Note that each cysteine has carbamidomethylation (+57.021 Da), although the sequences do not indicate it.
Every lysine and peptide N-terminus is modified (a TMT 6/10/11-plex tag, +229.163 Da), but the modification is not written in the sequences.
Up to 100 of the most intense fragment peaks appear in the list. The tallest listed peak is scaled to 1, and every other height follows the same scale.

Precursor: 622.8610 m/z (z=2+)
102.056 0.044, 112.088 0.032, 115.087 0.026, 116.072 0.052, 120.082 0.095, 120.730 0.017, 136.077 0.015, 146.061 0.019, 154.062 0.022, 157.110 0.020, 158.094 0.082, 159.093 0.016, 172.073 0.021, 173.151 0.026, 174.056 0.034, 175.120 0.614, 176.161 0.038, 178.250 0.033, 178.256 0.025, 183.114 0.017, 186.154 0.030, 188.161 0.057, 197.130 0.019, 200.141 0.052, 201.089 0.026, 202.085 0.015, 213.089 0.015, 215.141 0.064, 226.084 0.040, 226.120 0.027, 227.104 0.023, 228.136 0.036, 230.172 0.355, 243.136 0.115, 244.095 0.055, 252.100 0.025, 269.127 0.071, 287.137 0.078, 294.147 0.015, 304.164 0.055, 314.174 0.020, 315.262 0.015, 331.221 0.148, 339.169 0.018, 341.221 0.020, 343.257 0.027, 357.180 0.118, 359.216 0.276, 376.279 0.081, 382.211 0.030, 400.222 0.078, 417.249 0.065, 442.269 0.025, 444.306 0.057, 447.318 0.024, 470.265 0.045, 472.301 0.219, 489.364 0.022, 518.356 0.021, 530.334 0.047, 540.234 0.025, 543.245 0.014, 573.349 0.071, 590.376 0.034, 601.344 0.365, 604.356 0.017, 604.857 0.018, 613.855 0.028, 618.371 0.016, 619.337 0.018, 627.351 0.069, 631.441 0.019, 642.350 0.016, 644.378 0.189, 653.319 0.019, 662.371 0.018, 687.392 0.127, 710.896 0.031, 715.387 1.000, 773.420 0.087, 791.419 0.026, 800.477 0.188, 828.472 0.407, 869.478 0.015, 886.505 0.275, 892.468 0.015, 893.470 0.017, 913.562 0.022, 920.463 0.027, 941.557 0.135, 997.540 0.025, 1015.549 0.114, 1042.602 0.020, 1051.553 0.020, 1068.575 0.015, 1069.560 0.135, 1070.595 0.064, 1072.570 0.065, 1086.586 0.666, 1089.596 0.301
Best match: ELENILER
Conf.: 0.99
Modifications: only the fixed ones | Chemical formula: C51[13C]4H94N13[15N]O18 | Calculated mass: 1243.6975 Da | Precursor mass error: +8.0 ppm | Intensity explained: 68%
Marked peaks:
102.056,immonium E
112.088,immonium R-NH3
157.110,y1-H2O+
158.094,y1-NH3+
175.120,y1+
200.141,int(NI-CO)
215.141,int(LE-CO)
226.084,int(EN-H2O)
228.136,int(NI)
230.172,tag ion
243.136,int(LE)
244.095,int(EN)
287.137,y2-NH3+
304.164,y2+
331.221,a1+
339.169,int(LEN-H2O)
341.221,int(NIL)
357.180,int(LEN)
359.216,b1+
400.222,y3-NH3+
417.249,y3+
444.306,a2+
470.265,int(LENI)
472.301,b2+
530.334,y4+
573.349,a3+
601.344,b3+
613.855,parent-H2O++
627.351,y5-NH3+
644.378,y5+
687.392,a4+
715.387,b4+
773.420,y6+
800.477,a5+
828.472,b5+
869.478,y7-NH3+
886.505,y7+
913.562,a6+
941.557,b6+
1042.602,a7+
1070.595,b7+

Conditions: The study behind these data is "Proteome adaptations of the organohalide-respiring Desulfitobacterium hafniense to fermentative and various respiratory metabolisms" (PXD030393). The sample originates from Desulfitobacterium hafniense DCB-2. Conditions of this sample: strain: DCB-2; material: cells; extract: OFF-Gel peptide fraction; fraction: 01. Protein digestion was performed with trypsin. Acquisition details: instrument Orbitrap Fusion Lumos, fragmentation HCD.